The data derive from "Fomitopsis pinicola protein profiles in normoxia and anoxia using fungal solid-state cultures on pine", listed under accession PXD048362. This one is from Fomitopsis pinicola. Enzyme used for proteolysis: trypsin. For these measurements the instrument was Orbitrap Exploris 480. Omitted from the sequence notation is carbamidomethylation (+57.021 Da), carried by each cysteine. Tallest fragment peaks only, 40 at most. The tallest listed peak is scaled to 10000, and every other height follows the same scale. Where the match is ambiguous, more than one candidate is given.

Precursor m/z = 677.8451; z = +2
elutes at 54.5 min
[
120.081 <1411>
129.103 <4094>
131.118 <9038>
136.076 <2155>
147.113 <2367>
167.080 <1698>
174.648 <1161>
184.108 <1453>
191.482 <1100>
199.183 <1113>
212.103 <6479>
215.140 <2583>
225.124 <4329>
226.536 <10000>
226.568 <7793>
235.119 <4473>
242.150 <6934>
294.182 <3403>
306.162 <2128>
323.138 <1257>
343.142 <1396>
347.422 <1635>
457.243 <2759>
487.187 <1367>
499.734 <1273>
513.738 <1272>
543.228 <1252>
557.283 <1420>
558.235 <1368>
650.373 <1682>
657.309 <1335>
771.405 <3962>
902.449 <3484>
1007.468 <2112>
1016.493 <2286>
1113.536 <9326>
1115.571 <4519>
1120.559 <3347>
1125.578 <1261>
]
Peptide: IQPNMGSAVYFK (confidence 99%)
Calculated mass: 1353.6751 Da; Precursor mass error: +0.4 ppm; Share of listed intensity explained: 43%; Bonds covered: 7 of 11; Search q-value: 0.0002
Assigned peaks:
- immonium F, 120.08
- y1-18, 129.10
- immonium Y, 136.08
- y1, 147.11
- b2-17, 225.12
- b2, 242.15
- y2, 294.18
- int PNM, 343.14
- y3, 457.24
- y9-18^2, 499.73
- y10^2, 557.28
- int PNMGSA, 558.24
- y7, 771.41
- y8, 902.45
- y9, 1016.49
- y10, 1113.54